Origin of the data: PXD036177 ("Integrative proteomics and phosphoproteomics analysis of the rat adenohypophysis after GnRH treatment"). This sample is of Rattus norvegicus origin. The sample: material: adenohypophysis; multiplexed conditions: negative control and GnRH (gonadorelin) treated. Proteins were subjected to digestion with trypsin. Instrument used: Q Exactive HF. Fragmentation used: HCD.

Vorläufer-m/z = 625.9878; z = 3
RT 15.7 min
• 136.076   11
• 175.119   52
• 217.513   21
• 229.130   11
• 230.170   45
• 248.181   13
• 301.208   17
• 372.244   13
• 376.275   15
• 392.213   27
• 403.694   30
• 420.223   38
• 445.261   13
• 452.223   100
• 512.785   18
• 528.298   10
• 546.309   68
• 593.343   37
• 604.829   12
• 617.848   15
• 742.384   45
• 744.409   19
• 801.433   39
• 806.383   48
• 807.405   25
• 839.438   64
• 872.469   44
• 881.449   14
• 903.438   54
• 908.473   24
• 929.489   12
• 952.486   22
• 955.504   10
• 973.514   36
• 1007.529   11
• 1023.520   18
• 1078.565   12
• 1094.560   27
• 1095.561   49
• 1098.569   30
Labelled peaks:
- y1, 175.12
- y8, 806.38
- y8 2+, 403.69
- y9, 903.44
- y9 2+, 452.22
- b2, 445.26
- b3, 546.31
- b5, 744.41
- b6, 801.43
- b7, 872.47
- b8, 973.51
- y8-CH4SO, 742.38
- y9-CH4SO, 839.44
- y9-CH4SO 2+, 420.22
- b3-H2O, 528.30
- b8-H2O, 955.50
- whole tag, 230.17
Peptide call: (tmt)-NTTPTGATPPAGM(ox)ASTR
Estimated probability: 99%
Theoretical neutral mass: 1874.9359 Da; Precursor error: +3.0 ppm; Share of listed intensity explained: 61%; Protein match: Microtubule-associated protein 4 (Map4, Q5M7W5); Species: Rattus norvegicus; Measured neutral mass: 1874.942 Da